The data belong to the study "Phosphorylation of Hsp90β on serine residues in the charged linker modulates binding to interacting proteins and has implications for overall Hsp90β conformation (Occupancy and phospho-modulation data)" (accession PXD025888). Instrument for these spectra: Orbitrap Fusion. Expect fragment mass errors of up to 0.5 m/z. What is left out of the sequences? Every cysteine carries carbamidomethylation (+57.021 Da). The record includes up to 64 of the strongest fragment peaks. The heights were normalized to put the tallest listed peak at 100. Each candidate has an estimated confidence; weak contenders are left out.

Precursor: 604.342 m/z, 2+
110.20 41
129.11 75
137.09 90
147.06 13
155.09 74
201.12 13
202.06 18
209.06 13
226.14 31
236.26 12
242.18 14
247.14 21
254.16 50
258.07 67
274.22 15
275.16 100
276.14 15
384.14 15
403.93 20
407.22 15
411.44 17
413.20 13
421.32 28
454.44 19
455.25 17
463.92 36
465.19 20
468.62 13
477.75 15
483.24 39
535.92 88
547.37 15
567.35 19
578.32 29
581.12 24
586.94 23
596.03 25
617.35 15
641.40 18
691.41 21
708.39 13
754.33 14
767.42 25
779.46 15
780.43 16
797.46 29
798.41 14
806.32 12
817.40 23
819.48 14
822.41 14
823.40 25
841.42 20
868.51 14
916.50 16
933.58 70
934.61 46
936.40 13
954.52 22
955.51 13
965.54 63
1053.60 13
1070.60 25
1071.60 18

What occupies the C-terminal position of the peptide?
K, that is, lysine.

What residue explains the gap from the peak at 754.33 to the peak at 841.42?
Taking the difference yields 87.09, in agreement with serine (S), residue mass 87.03.

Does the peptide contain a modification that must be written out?
Yes, the peptide bears a heavy SILAC label on K3 and a heavy SILAC label on K10.

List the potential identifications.
HHK[+8.0142]DDISIVK[+8.0142] [firm]

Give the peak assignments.
  137.09 y1-H2O
  155.09 y1
  236.26 y2-H2O
  247.14 a2
  254.16 y2
  275.16 b2
  454.44 y4
  535.92 y9^2
  567.35 y5
  641.40 b5
  754.33 b6
  779.46 y7-H2O
  780.43 y7-NH3
  797.46 y7
  798.41 y7 iso1
  823.40 b7-H2O
  841.42 b7
  916.50 y8-NH3
  933.58 y8
  934.61 y8 iso1
  936.40 b8-H2O
  954.52 b8
  955.51 b8 iso1
  1053.60 b9
  1070.60 y9
  1071.60 y9 iso1